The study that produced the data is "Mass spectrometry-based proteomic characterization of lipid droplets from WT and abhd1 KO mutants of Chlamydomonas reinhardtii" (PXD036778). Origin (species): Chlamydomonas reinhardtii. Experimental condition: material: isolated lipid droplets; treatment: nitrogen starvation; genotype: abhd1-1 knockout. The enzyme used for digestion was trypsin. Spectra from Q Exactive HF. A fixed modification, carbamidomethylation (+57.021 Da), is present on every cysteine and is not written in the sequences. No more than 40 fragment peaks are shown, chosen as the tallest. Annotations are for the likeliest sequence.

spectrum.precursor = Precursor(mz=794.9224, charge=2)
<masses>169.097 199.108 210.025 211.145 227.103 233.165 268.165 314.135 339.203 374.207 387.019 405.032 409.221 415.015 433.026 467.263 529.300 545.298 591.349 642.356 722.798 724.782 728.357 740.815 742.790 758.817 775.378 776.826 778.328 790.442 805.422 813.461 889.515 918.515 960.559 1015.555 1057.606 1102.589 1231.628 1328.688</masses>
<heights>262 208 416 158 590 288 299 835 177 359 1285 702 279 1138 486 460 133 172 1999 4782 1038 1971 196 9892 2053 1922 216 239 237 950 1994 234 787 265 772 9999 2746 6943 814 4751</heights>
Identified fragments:
y5	545.298
y6 +P	642.356
y7 +Y	805.422
y8 +L	918.515
y9 +P	1015.555
y10 +S	1102.589
y11 +E	1231.628
y12 +P	1328.688
a2	233.165
internal-PE-CO	199.108
internal-LP	211.145
internal-PE	227.103
internal-PES	314.135
internal-PLY	374.207
Leading candidate: FLPESPLYPEVAAR - 99%
Formula: C75H113N17O21; Error: +0.3 ppm; Bonds covered: 8 of 13; Organism: Chlamydomonas reinhardtii; Precursor neutral mass: 1587.830 Da; Stretches of unproven order: F1-L2, E10-R14